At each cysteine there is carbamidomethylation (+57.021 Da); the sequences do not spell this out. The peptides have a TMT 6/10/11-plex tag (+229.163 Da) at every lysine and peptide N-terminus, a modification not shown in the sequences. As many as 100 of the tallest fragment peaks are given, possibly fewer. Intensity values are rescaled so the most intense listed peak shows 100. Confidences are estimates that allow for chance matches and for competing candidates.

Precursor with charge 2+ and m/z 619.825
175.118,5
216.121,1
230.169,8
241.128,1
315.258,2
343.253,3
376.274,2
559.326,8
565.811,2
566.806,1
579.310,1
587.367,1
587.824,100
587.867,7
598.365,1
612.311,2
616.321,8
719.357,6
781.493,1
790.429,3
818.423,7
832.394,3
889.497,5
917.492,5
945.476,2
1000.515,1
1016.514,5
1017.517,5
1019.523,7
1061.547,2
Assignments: 175.118 y1 +R, 343.253 b1 +L, 559.326 b3 +TD, 719.357 b4 +C, 818.423 b5 +V, 917.492 b6 +V, 616.321 y5-64, 832.394 y7-64, 315.258 a1, 790.429 a5, 889.497 a6, 587.824 parent-64(2+), 230.169 tag ion
Best hit: LTDCVVM(ox)R
Assignment confidence: fair, 70%
Other contenders: ITDCVVM(ox)R, speculative, 30%
I/L variants: identical fragment masses.
Neutral mass: 1237.635 Da

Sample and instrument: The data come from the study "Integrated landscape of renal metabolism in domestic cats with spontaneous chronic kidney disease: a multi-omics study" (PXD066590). The sample comes from Felis catus. The sample: material: kidney cortex. Cleaved with trypsin. Note that the instrument was Orbitrap Fusion Lumos.